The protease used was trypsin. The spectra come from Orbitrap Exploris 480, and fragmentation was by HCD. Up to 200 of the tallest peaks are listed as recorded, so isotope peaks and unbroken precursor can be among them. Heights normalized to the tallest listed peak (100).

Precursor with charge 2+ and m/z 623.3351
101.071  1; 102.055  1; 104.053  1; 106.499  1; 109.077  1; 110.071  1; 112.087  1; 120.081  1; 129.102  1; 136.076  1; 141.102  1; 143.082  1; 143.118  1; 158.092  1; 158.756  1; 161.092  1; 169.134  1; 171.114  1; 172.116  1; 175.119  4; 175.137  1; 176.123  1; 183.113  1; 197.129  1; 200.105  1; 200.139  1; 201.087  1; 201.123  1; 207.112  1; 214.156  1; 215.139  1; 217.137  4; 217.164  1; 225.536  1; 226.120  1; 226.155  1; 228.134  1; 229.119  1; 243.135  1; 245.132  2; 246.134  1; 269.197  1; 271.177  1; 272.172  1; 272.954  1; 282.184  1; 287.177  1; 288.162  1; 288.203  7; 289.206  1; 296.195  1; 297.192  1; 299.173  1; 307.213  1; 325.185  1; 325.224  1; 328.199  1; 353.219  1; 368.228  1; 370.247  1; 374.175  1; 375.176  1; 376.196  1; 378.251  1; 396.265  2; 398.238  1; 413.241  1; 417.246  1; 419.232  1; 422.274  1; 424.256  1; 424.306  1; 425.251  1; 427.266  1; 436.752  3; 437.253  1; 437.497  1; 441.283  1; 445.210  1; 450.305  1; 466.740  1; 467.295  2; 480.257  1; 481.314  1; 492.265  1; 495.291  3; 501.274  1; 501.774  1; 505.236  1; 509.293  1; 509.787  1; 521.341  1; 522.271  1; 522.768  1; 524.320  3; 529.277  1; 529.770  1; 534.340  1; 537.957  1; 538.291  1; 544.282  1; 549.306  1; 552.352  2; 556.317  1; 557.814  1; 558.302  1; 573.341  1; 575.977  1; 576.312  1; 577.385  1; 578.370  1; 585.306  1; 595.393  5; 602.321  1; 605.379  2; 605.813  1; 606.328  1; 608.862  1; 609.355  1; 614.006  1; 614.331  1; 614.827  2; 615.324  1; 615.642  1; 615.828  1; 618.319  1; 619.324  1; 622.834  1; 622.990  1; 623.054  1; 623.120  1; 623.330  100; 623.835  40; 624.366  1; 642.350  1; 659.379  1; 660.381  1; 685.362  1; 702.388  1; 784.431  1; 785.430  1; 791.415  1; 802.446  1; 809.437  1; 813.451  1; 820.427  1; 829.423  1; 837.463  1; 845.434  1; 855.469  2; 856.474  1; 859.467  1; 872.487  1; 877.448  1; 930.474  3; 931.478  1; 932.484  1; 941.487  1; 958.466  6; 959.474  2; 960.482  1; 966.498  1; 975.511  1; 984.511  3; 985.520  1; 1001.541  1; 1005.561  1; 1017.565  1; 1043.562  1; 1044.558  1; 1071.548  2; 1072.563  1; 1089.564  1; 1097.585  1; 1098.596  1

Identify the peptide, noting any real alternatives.
MLEAVEREIR
Match confidence: 99%

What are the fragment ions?
288.203: y(2)
958.466: b(8)
217.137: a(2)
175.119: y(1)
984.511: y(8)-NH3
436.752: y(7)²⁺
930.474: a(8)
855.469: y(7)-NH3
1071.548: b(9)
959.474: b(8) isotope
245.132: b(2)
614.827: precursor-NH3²⁺
784.431: y(6)-NH3
685.362: y(5)-NH3
931.478: a(8) isotope
1043.562: a(9)
985.520: y(8)-NH3 isotope
614.331: precursor-H2O²⁺
104.053: imm M
573.341: y(4)
374.175: b(3)
445.210: b(4)
1097.585: y(9)-NH3
557.814: y(9)²⁺
437.253: y(7)²⁺ isotope
856.474: y(7)-NH3 isotope
829.423: b(7)
501.274: y(8)²⁺
1001.541: y(8)
615.324: precursor-NH3²⁺ isotope
201.123: int VE-CO
271.177: y(2)-NH3
417.246: y(3)
932.484: a(8) 2nd isotope
556.317: y(4)-NH3
112.087: imm R-NH3
1044.558: a(9) isotope
289.206: y(2) isotope
785.430: y(6)-NH3 isotope
960.482: b(8) 2nd isotope
243.135: int LE
413.241: int LEAV
544.282: b(5)
102.055: imm E
872.487: y(7)
702.388: y(5)
615.828: precursor-NH3²⁺ 2nd isotope
158.092: y(1)-NH3
1098.596: y(9)-NH3 isotope
215.139: int LE-CO
143.118: int AV-CO
171.114: int AV
549.306: y(9)-NH3²⁺
176.123: y(1) isotope
229.119: int VE
201.087: int EA
501.774: y(8)²⁺ isotope
246.134: b(2) isotope
492.265: y(8)-H2O²⁺
375.176: b(3) isotope